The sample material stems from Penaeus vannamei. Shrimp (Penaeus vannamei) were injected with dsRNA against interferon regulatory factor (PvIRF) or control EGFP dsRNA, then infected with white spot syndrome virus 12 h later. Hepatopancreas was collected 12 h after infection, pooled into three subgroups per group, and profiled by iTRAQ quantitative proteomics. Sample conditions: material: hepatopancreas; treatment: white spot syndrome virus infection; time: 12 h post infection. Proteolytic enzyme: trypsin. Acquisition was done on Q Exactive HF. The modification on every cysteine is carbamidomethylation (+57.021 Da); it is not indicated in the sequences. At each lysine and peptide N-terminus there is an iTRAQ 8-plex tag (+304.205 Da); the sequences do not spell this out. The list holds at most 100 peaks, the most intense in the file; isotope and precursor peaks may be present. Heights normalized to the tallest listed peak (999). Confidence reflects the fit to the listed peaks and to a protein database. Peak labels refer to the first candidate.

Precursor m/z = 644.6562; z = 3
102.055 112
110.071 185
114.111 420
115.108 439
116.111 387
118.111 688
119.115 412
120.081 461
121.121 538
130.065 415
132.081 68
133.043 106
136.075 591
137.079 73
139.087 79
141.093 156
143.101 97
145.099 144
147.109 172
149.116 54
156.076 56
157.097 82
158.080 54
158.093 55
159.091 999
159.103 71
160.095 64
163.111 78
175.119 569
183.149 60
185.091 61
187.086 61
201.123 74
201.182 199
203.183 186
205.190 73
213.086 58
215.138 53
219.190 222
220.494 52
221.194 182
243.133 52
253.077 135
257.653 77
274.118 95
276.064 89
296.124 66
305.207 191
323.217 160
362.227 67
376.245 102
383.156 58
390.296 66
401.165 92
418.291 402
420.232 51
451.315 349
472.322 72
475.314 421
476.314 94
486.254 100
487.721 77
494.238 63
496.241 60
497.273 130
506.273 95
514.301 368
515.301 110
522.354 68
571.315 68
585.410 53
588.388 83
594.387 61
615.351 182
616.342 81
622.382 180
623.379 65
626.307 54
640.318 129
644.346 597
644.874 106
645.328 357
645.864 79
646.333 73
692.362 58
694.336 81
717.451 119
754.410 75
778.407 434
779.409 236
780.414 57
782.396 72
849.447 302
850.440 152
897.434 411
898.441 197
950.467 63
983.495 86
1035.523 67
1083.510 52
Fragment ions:
175.12 y(1) +R
514.30 y(4) +PLE
257.65 y(4)^2
615.35 y(5) +T
778.41 y(6) +Y
849.45 y(7) +A
1035.52 y(8) +W
418.29 b(1) +L
475.31 b(2) +G
622.38 b(3) +F
897.43 b(5) +CD
1083.51 b(6) +W
158.09 y(1)-17
497.27 y(4)-17
390.30 a(1)
594.39 a(3)
215.14 internal LE-28
243.13 internal LE
276.06 internal CD
102.06 E immonium
133.04 C(cam) immonium
136.08 Y immonium
159.09 W immonium
114.11 reporter
115.11 reporter
116.11 reporter
118.11 reporter
119.12 reporter
121.12 reporter
137.08 Y immonium 13C
160.10 W immonium 13C
476.31 b(2) 13C
515.30 y(4) 13C
623.38 b(3) 13C
779.41 y(6) 13C
780.41 y(6) 13C2
898.44 b(5) 13C
ID: LGFCDWAYTPLER 99%
Modified residues: only the fixed ones
Molecular formula: C82[13C]7H130N21[15N]O24S
Calculated mass: 1930.9554 Da
Precursor error: -4.5 ppm
Explained intensity: 55%
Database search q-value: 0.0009
Observed mass: 1930.947 Da